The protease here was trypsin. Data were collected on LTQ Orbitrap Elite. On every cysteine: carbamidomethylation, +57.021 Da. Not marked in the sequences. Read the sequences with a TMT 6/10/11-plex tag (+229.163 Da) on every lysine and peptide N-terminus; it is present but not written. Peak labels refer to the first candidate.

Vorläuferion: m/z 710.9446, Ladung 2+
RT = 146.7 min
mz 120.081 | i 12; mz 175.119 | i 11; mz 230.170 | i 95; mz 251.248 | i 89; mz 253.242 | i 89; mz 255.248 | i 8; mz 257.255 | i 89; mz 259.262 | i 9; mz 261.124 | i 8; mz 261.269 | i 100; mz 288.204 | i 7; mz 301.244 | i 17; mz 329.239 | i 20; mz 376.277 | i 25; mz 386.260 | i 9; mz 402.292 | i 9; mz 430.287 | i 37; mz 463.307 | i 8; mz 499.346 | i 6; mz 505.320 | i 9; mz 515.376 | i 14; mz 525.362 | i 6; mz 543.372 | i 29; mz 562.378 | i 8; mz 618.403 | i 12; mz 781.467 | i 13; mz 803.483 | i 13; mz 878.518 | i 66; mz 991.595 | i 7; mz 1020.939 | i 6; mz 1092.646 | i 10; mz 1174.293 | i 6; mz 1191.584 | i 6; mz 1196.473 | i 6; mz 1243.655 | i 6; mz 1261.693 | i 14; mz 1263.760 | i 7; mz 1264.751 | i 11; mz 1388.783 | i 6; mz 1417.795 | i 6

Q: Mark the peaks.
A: 376.277 -> y1 +K, 505.320 -> y2 +E, 618.403 -> y3 +L, 781.467 -> y4 +Y, 878.518 -> y5 +P, 991.595 -> y6 +L, 1092.646 -> y7 +T, 329.239 -> b1 +V, 430.287 -> b2 +T, 543.372 -> b3 +L, 803.483 -> b5 +PY, 525.362 -> b3-H2O, 301.244 -> a1, 402.292 -> a2, 515.376 -> a3, 230.170 -> whole tag

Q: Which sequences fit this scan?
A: VTLPYLEK
Conf.: firm

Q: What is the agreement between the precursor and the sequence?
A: theoretical_mz=710.9444; error=+0.2 ppm.

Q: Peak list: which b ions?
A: b1, b2, b3 and b5.